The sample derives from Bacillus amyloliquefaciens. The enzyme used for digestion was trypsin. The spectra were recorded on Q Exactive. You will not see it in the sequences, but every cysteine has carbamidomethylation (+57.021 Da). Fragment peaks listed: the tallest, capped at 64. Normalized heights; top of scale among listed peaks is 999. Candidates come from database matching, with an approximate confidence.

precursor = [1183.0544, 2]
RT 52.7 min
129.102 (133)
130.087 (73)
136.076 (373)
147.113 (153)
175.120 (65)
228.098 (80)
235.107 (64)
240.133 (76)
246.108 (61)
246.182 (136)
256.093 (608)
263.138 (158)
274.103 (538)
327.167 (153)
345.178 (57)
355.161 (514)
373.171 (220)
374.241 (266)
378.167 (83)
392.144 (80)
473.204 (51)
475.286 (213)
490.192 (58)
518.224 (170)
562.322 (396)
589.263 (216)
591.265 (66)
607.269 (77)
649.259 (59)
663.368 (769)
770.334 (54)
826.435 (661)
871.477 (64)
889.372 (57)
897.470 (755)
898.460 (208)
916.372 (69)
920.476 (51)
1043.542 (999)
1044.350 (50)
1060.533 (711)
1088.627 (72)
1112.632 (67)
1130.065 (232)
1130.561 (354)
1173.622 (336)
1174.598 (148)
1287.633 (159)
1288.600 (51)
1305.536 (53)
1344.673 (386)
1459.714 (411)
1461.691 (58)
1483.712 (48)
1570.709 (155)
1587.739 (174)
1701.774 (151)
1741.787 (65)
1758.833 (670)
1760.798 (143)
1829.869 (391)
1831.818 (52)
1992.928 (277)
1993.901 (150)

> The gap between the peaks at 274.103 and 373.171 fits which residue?
The observed gap, 99.068, agrees with the residue mass of valine (V), 99.068.

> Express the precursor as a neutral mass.
Using (m/z − 1.00728) × 2, the mass is 2364.094 Da.

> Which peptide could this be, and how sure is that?
DGTVYAGNQDGNLYAYTSTGAVK - 99%

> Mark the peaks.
{"y1-H2O": 129.102, "y1-NH3": 130.087, "Imm-Y": 136.076, "y1": 147.113, "int(YA)": 235.107, "a3": 246.108, "y2": 246.182, "b3-H2O": 256.093, "int(VY)": 263.138, "b3": 274.103, "a4": 345.178, "b4-H2O": 355.161, "b4": 373.171, "y4": 374.241, "y5": 475.286, "b5-H2O": 518.224, "y6": 562.322, "b6-H2O": 589.263, "b6": 607.269, "y7": 663.368, "y8": 826.435, "b9-NH3": 889.372, "y9": 897.470, "y10": 1060.533, "y11": 1173.622, "y13": 1344.673, "y14": 1459.714, "y17-NH3": 1741.787, "y17": 1758.833, "y18": 1829.869, "y19": 1992.928}